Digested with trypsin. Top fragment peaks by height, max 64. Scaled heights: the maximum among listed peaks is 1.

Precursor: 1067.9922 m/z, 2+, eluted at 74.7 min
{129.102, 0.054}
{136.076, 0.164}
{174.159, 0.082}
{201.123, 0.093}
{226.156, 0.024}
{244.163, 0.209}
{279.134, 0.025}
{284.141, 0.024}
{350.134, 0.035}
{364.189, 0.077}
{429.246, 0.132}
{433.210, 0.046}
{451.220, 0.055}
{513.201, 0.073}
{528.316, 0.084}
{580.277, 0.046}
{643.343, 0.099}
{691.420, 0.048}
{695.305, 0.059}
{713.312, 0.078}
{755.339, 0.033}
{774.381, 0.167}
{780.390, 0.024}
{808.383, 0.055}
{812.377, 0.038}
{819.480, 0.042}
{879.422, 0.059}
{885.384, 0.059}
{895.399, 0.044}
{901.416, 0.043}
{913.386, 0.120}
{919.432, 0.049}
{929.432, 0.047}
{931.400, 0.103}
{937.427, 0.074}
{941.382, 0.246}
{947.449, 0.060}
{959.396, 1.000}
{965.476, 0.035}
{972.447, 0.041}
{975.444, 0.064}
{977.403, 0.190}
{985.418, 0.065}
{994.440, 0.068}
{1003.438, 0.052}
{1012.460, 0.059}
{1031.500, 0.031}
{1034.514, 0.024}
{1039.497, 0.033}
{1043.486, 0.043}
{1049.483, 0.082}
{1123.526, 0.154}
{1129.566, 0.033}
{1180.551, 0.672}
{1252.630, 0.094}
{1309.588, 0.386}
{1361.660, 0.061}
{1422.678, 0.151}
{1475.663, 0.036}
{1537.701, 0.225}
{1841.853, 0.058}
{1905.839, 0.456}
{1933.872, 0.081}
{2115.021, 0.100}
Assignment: SLYSFDLEGYWMDVGQPK
Certainty: 0.99
Modified residues: none; Formula: C99H139N21O30S; Calculated mass: 2133.9717 Da; Matched intensity: 47%; Cleavages seen: 13 of 17; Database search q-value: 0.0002; Residues the ladder does not order: S1-L2, Y10-W11, G15-Q16, P17-K18
Annotated peaks:
129.102 → y1-H2O
136.076 → imm. Y
201.123 → b2
226.156 → y2-H2O
244.163 → y2
350.134 → int. SFD
364.189 → b3
429.246 → y4
433.210 → b4-H2O
451.220 → b4
513.201 → int. YSFD
528.316 → y5
580.277 → b5-H2O
643.343 → y6
695.305 → b6-H2O
713.312 → b6
774.381 → y7
808.383 → b7-H2O
937.427 → b8-H2O
994.440 → b9-H2O
1012.460 → b9
1123.526 → y9
1180.551 → y10
1309.588 → y11
1422.678 → y12
1537.701 → y13